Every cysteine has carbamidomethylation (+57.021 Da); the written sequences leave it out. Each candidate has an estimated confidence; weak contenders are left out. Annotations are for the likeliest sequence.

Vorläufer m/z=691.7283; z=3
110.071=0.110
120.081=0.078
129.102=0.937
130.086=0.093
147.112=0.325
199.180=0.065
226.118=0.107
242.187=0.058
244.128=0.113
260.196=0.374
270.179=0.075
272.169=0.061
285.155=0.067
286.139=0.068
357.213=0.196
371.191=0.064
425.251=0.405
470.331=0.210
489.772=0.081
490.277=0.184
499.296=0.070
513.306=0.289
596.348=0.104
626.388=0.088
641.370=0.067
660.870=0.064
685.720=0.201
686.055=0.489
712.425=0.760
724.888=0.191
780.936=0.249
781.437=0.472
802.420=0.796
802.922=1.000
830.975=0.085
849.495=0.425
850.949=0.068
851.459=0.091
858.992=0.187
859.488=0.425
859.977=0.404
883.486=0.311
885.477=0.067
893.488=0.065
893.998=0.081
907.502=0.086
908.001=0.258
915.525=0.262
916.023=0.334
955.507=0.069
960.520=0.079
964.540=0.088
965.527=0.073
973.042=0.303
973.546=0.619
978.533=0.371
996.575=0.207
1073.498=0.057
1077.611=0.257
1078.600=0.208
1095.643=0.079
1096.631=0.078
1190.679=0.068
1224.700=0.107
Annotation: y1 +K 147.112, y2 +L 260.196, y4 +PL 470.331, y7 +GAN 712.425, y8 +H 849.495, y8++ 425.251, y9 +E 978.533, y9++ 489.772, y10 +V 1077.611, y11 +L 1190.679, y14++ +IQE 780.936, y16++ +GV 858.992, y17++ +L 915.525, y18++ +N(deam) 973.042, b2 +KN(deam) 244.128, b3 +L 357.213, b5 +GV 513.306, b6 +I 626.388, b8 +QE 883.486, b9 +L 996.575, b10 +V 1095.643, b11 +E 1224.700, b15++ 802.420, b16++ +P 850.949, b17++ +L 907.502, y1-H2O 129.102, y1-NH3 130.086, y2-H2O 242.187, y9-H2O 960.520, y18-NH3++ 964.540, b2-H2O 226.118, b9-NH3++ 490.277, b10-NH3 1078.600, b18-NH3++ 955.507, p-H2O+++ 685.720, p-NH3+++ 686.055, int LGV 270.179, int N(deam)LG 286.139, int IQE 371.191, imm(H) 110.071, b15++ M+1 802.922, b16++ M+1 851.459, y17++ M+1 916.023, y18++ M+1 973.546
Possible peptides:
  KN(deam)LGVIQELVEHGANPLLK (confidence 99%)
Modifications: deamidation on N2
Explained intensity: 80%
Protein: Ankyrin repeat domain-containing protein 16 (ANKRD16, Q6P6B7)
Location: 115-133
Protein's organism: Homo sapiens
Order not shown by the fragments: G4-V5, Q7-E8, G13-N15

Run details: Sampled organism(s): Homo sapiens. Digestion protease: trypsin. The fragments were produced by HCD.